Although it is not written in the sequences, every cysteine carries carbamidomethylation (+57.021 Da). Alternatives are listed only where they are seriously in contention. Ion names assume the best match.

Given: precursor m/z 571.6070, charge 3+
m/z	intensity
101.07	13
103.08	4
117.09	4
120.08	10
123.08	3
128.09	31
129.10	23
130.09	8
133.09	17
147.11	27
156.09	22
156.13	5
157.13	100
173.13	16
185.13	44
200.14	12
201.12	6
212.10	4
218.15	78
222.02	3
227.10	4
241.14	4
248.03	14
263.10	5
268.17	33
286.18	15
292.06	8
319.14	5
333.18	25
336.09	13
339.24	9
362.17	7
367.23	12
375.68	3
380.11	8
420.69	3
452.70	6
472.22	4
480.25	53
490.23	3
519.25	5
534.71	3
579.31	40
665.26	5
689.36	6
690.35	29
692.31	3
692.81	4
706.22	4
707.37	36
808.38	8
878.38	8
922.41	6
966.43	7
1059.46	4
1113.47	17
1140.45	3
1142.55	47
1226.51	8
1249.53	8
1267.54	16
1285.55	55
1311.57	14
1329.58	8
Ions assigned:
immonium Q	101.07
immonium F	120.08
y1-H2O	129.10
y1-NH3	130.09
y1	147.11
a2	157.13
b2	185.13
y2-H2O	200.14
y2-NH3	201.12
y2	218.15
internal-FD	263.10
b3-H2O	268.17
b3	286.18
y3	333.18
internal-VFD	362.17
b4-H2O	367.23
y4	480.25
internal-QVFD	490.23
y5	579.31
y6-H2O	689.36
y6-NH3	690.35
y6	707.37
b8	878.38
Best candidate: ALTVPELTQQVFDAK, carrying an iron(III) ion in place of three protons (+52.911 Da) at an undetermined site
Assignment confidence: 90%
Protein: Tubulin beta chain (TUBB, P07437)
Protein's organism: Homo sapiens
Observed mass: 1711.799 Da

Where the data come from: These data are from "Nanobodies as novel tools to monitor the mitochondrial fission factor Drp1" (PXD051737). Taxon: Homo sapiens. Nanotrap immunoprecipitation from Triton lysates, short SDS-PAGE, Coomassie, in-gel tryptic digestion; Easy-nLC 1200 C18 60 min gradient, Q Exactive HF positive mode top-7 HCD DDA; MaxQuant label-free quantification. Recorded for this sample: strain: HEK293; material: cell lysate pull-down (bound fraction); extract: nanotrap immunoprecipitation. Peptides were produced with trypsin as the protease. The instrument in this experiment was Q Exactive HF. The peak lists were processed by MaxQuant, which moves fragments of known charge to their 1+ m/z.